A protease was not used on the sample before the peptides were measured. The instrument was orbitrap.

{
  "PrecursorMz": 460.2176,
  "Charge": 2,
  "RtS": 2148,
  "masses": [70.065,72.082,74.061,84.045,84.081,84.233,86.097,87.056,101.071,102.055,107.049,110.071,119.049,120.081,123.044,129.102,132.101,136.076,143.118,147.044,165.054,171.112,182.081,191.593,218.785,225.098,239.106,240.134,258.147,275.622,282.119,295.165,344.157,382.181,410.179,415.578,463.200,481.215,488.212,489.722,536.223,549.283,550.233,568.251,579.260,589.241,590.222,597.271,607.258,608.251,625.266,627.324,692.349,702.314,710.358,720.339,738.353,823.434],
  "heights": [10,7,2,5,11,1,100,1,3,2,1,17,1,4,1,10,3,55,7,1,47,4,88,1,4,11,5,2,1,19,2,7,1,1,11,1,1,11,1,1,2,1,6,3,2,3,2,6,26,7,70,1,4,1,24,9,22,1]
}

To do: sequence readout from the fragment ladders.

Precursor m/z = 460.2176, charge = 2+, neutral mass = 918.421 Da.

Here is the b series, read from the N-terminus and starting from a proton (1.007):
b2 225.098: +224.091 = a gap that may be H + S (this step gives no order)
b3 282.119: +57.021 = G
b4 410.179: +128.060 = Q
b5 481.215: +71.036 = A
b6 568.251: +87.036 = S
b7 625.266: +57.015 = G
b8 738.353: +113.087 = L/I
Going from the last b ion to the whole peptide (MH+ minus water): 163.06 = Y

What the steps support is [224.091]GQASGLY; they leave the rest open. L stands for leucine or isoleucine, which have the same mass.

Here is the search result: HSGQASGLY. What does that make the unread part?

The gap of 224.091 is HS, calculated 224.091.
Calculated mass 918.420 Da; observed 918.421 Da.

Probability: 99%
Peaks accounted for: 182.081 y1 | 295.165 y2 | 225.098 b2 | 282.119 b3 | 410.179 b4 | 481.215 b5 | 568.251 b6 | 625.266 b7 | 738.353 b8 | 463.200 b5-H2O | 550.233 b6-H2O | 275.622 b6-H2O++ | 607.258 b7-H2O | 720.339 b8-H2O | 382.181 a4 | 597.271 a7 | 710.358 a8 | 143.118 GL-CO internal | 171.112 GL internal | 240.134 SGL-H2O internal | 258.147 SGL internal | 344.157 SGQA internal | 84.045 imm(Q-NH3) | 86.097 imm(L/I) | 101.071 imm(Q) | 110.071 imm(H) | 136.076 imm(Y)